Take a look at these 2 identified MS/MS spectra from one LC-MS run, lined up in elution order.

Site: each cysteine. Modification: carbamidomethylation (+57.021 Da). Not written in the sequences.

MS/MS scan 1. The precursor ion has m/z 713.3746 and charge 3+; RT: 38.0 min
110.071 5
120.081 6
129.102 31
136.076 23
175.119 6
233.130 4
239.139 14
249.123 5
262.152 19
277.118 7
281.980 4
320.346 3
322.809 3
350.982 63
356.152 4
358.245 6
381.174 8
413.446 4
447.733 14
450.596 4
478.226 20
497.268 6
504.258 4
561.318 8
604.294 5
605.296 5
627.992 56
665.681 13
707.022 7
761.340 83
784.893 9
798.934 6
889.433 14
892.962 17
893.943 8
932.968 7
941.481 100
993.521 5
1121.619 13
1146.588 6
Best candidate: (ac)-TLPGMNRPIQVKPADSESR
Confidence: probable, 90%
Precursor mass error: +3.3 ppm; Measured neutral mass: 2137.102 Da
Explained peaks: 175.119: y1; 239.139: b2-H2O; 262.152: y2; 381.174: y7 2+; 478.226: y4; 627.992: y17 3+; 665.681: y18 3+; 761.340: y7; 798.934: y14 2+; 889.433: y8; 892.962: y16 2+; 932.968: y17-NH3 2+; 941.481: y17 2+

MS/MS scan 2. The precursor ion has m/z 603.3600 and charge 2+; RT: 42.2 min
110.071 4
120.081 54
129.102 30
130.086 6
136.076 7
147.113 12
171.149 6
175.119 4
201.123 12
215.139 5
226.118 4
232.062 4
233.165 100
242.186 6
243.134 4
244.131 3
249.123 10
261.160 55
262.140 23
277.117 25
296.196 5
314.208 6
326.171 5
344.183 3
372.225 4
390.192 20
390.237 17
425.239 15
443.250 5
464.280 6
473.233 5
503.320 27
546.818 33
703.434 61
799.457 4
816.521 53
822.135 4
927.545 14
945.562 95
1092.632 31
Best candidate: IFELTVIKDK
Confidence: confident, 99%
Precursor mass error: -1.1 ppm; Measured neutral mass: 1204.705 Da
Explained peaks: 120.081: imm. F; 129.102: y1-H2O; 130.086: y1-NH3; 147.113: y1; 201.123: int. TV; 215.139: int. LT; 233.165: a2; 242.186: int. IK; 243.134: int. EL; 244.131: y2-H2O; 249.123: int. FE-CO; 261.160: b2; 262.140: y2; 277.117: int. FE; 296.196: int. LTV-H2O; 314.208: int. LTV; 326.171: int. ELT-H2O; 344.183: int. ELT; 372.225: y3-H2O; 390.237: y3; 443.250: int. ELTV; 464.280: b8-NH3 2+; 503.320: y4; 546.818: y9 2+; 703.434: y6; 816.521: y7; 927.545: b8-NH3; 945.562: y8; 1092.632: y9

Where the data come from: Biological source: Homo sapiens. Digestion protease: trypsin. Fragmentation used: HCD.